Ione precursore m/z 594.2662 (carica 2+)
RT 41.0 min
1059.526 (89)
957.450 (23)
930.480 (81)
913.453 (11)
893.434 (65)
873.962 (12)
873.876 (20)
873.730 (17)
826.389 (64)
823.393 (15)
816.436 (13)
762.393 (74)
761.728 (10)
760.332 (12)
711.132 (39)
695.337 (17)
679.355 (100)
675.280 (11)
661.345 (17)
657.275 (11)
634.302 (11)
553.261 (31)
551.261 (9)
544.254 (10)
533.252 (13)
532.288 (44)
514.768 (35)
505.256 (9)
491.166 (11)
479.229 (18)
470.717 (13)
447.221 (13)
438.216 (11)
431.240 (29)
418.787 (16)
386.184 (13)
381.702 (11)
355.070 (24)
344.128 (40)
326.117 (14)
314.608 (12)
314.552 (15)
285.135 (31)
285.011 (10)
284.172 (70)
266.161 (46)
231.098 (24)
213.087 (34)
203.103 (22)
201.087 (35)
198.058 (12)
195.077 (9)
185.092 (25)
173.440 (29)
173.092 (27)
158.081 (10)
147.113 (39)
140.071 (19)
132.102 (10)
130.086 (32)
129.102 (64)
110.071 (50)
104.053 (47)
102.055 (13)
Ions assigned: 147.113 [y1], 284.172 [y2], 431.240 [y3], 532.288 [y4], 679.355 [y5], 826.389 [y6], 231.098 [b2], 129.102 [y1-18], 130.086 [y1-17], 266.161 [y2-18], 661.345 [y5-18], 762.393 [y6-64], 893.434 [y7-64], 213.087 [b2-18], 344.128 [b3-18], 491.166 [b4-18], 102.055 [a1], 203.103 [a2], 386.184 [TFH internal], 533.252 [FTFH internal], 104.053 [Imm-M], 110.071 [Imm-H]
Ranking: {"ETMM[Oxidation]FTFHK": "99%"}
Molecular formula: C53H78N12O15S2
Error: +2.3 ppm
Share of listed intensity explained: 52%
Bond coverage: 7 of 8
Protein: Protein S100-A10 (S100A10, P60903)
Protein positions: 10-18
Protein's organism: Homo sapiens

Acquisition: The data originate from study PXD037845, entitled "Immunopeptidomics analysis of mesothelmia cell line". The biological source of the sample is Homo sapiens. The peptides went into the measurement without being digested by a protease. Instrument for these spectra: Orbitrap Fusion.